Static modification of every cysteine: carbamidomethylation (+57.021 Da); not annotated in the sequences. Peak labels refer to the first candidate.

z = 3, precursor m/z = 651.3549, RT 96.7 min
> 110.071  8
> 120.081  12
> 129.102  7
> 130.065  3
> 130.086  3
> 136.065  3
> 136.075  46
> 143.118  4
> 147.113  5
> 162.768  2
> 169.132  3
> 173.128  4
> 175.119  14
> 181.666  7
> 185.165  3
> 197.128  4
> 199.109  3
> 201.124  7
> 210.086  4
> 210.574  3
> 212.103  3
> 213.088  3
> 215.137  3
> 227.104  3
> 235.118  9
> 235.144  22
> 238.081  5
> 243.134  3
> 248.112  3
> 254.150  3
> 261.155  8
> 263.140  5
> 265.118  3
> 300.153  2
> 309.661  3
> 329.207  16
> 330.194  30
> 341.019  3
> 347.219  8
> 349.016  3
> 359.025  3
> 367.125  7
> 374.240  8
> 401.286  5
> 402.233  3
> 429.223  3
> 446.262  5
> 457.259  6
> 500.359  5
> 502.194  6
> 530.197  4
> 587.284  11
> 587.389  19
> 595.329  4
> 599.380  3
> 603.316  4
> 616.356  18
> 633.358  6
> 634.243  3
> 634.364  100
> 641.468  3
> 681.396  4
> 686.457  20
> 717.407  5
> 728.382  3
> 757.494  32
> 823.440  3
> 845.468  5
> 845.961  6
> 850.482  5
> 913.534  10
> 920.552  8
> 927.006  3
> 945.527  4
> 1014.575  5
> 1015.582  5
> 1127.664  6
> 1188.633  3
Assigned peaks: {"imm Y": 136.075, "a2": 235.144, "y6": 616.356, "y9": 913.534, "y3": 261.155, "y4": 374.240, "imm H": 110.071, "y1-H2O": 129.102, "y11": 1127.664, "y7": 717.407, "b2": 263.140, "y10 M+1": 1015.582, "y17++": 845.468, "y10": 1014.575, "y1": 147.113, "y13++": 681.396, "y18++": 927.006, "y1-NH3": 130.086, "internal ELG": 300.153}
Call: VYEGAAPHLTPVTLELGGK - firm, 99%
Modifications: none
Calculated monoisotopic mass: 1951.0415 Da
Mass error: +0.7 ppm
Cleavages seen: 11 of 18
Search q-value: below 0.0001
From protein: Aldehyde dehydrogenase (Rv0147, P96824)
Residues: 240-258
Protein's organism: Mycobacterium tuberculosis
Order taken from the database: E3-A6, P7-H8, P11-V12, L14-E15

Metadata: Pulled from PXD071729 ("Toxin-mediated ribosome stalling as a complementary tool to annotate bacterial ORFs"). Material from Mycobacterium tuberculosis H37Rv was analysed. Proteins were subjected to digestion with trypsin. The instrument in this experiment was Orbitrap Eclipse.